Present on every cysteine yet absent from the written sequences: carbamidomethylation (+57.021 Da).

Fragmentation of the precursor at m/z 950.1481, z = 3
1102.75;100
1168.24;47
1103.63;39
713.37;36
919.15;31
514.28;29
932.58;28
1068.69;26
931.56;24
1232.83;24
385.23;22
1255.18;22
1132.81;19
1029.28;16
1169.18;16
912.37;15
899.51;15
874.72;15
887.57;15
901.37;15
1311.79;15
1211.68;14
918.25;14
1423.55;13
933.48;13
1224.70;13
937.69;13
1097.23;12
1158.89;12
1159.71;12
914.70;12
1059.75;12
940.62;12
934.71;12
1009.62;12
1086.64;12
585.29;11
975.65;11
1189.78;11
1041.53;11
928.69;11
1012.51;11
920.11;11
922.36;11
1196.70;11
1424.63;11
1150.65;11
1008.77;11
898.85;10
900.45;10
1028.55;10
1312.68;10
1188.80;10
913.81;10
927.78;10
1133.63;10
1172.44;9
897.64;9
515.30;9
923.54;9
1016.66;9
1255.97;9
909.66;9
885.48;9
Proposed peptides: {"LNM[+15.9949]GPEFLSAFTVGDQLLWGAAEPLR": "55%", "LNMGPEYLSAFTVGDQLLWGAAEPLR": "35%"}
More than one sequence is compatible with the scan.
Fragment ions under the best match: y3 385.23, y4 514.28, y4 iso1 515.30, y5 585.29, y7 713.37, y8 899.51, b8-NH3 901.37, b17 2+ 919.15, b18 2+ 975.65, y9 1012.51, b19 2+ 1068.69, b20 2+ 1097.23, b21 2+ 1132.81, b22 2+ 1168.24, b23 2+ 1232.83

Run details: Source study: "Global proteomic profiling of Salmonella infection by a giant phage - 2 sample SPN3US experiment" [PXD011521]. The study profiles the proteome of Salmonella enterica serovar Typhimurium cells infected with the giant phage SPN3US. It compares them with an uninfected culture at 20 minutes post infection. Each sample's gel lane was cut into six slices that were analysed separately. Digestion of the proteins employed trypsin. The peptides were measured on LTQ Orbitrap Velos. The fragment scans are low resolution (about ±0.5 m/z).